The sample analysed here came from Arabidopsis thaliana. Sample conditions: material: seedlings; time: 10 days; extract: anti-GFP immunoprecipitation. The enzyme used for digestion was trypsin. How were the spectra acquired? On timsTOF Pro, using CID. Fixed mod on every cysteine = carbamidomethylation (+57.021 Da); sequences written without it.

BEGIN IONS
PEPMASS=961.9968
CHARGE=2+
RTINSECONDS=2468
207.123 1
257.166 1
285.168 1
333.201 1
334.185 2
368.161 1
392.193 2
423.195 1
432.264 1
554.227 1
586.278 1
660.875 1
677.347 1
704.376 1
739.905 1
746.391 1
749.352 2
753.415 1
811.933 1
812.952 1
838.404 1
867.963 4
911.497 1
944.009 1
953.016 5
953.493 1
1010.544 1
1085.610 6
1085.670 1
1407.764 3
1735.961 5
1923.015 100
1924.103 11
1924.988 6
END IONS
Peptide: TSLGSASYAPEKDALVWK
P(correct): 0.60
Alternatives: none close
Fragment assignments: {"432.26": "y3+", "586.28": "b7-H2O+", "749.35": "b8-H2O+", "838.40": "b9+", "867.96": "y16++", "953.49": "precursor-NH3++", "1085.61": "y9+"}